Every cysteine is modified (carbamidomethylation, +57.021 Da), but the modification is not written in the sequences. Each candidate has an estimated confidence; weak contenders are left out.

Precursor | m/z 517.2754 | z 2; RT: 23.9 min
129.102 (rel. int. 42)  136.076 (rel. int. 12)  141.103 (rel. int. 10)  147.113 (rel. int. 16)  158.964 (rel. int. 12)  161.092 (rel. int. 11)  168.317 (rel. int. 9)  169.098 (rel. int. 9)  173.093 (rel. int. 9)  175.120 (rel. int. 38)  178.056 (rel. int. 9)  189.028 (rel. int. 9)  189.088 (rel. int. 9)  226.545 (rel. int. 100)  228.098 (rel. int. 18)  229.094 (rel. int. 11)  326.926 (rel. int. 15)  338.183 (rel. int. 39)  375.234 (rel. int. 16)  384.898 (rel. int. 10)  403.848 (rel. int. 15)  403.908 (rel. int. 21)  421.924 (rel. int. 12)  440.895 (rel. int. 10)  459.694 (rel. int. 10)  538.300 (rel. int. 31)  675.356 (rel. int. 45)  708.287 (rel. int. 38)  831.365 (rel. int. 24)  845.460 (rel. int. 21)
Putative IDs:
* STGLHYSLR	confident, 99%
Mods: none | Chemical formula: C45H72N14O14 | Monoisotopic mass: 1032.5352 Da | Precursor error: +1.0 ppm | Order taken from the database: S1-T2, G3-L4, S7-L8
Labelled peaks:
  136.076 imm Y
  161.092 a2
  175.120 y1
  189.088 b2
  228.098 b3-H2O
  338.183 y5++
  375.234 y3
  538.300 y4
  675.356 y5
  845.460 y7

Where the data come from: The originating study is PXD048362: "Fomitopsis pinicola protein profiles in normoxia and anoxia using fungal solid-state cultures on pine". Biological source: Fomitopsis pinicola. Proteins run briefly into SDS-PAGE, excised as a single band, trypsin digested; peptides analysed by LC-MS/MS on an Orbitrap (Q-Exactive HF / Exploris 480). Proteolytic enzyme: trypsin. Instrument for these spectra: Orbitrap Exploris 480.